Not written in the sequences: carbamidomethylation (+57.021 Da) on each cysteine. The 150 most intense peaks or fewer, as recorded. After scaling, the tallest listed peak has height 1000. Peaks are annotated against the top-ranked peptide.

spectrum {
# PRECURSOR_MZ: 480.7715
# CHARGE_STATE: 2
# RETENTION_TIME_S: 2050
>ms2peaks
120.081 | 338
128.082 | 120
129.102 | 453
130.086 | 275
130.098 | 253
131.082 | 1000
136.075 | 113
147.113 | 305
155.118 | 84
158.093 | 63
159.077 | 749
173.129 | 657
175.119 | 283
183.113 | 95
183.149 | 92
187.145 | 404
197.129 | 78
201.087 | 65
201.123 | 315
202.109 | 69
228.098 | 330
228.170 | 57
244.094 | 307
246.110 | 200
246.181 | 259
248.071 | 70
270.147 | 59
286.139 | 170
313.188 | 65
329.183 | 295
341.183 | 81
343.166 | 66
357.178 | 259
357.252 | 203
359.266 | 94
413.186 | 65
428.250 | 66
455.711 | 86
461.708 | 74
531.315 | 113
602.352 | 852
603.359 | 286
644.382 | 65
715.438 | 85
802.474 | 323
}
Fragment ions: 147.113: y1 +K; 246.181: y2 +V; 359.266: y3 +I; 531.315: y5 +GD; 602.352: y6 +A; 715.438: y7 +I; 802.474: y8 +S; 159.077: b2 +SA; 246.110: b3 +S; 129.102: y1-18; 130.086: y1-17; 228.170: y2-18; 428.250: y9-18^2; 228.098: b3-18; 341.183: b4-18; 131.082: a2; 173.129: int SI-28; 183.113: int SI-18; 201.123: int SI; 244.094: int AGD; 286.139: int GDI; 329.183: int SIAG; 357.178: int IAGD; 603.359: y6 isotope
Peptide candidates: {"SASIAGDIVK": "almost certain, 99%"}
Chemical formula: C41H73N11O15
Intensity explained: 74%
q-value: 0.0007
Residues the ladder does not order: S1-A2, G6-D7

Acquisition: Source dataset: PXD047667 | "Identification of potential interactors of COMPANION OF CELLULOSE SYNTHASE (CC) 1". Sample species: Arabidopsis thaliana. The sample: material: seedlings; time: 10 days growth; medium: liquid half-strength Murashige and Skoog with 1% sucrose; extract: microsomal fraction, anti-GFP immunoprecipitation. Protein cleavage by trypsin. These are HCD spectra acquired on Q Exactive HF.